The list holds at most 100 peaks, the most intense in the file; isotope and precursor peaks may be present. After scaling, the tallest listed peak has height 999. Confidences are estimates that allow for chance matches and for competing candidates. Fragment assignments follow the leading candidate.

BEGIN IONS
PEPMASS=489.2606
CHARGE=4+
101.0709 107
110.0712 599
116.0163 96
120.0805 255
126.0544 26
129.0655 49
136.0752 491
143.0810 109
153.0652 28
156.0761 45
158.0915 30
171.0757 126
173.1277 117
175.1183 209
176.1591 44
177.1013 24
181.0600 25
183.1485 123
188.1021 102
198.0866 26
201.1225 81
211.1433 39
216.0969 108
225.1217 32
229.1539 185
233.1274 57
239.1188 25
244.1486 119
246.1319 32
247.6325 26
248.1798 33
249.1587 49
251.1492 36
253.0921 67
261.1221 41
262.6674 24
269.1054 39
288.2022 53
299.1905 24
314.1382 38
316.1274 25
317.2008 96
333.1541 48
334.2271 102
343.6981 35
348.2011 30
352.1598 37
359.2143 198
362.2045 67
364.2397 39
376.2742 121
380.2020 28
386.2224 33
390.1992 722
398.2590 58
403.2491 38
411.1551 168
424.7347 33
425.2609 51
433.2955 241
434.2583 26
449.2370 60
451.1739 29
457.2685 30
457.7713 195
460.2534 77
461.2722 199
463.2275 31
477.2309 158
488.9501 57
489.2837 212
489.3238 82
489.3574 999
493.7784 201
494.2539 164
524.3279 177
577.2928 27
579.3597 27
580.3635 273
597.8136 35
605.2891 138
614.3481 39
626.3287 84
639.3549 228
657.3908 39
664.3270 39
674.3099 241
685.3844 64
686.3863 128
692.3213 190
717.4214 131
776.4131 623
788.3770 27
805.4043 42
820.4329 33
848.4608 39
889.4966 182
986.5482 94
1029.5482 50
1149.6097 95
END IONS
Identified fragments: 776.4131 y6 | 110.0712 immonium H | 136.0752 immonium Y | 674.3099 b4-H2O | 639.3549 y5 | 175.1183 y1 | 493.7784 y8^2 | 692.3213 b4 | 889.4966 y7 | 524.3279 y4 | 477.2309 b2 | 605.2891 b3 | 101.0709 immonium Q | 317.2008 b1 | 1149.6097 y9 | 986.5482 y8 | 449.2370 a2 | 288.2022 y2 | 425.2609 y3 | 805.4043 b5 | 664.3270 a4 | 352.1598 int. HDV | 463.2275 int. PLHD | 158.0915 y1-NH3 | 348.2011 int. PLH | 577.2928 a3 | 788.3770 b5-NH3 | 262.6674 y4^2
Possible sequences:
* (+229.16)-SC(+57.02)QSIYPLHDVHIR | 99%
PTMs: a TMT 6/10/11-plex tag on the N-terminus and carbamidomethylation on C2 | Formula: C83[13C]4H137N24[15N]O24S | Mass error: +2.0 ppm | Bond coverage: 13 of 13 | Precursor neutral mass: 1953.013 Da | Stretches of unproven order: none

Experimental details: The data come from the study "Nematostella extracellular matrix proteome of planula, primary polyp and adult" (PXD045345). The biological material was derived from Nematostella vectensis. Sample details: material: decellularized mesoglea (extracellular matrix). Proteolysis: trypsin. Run on Q Exactive.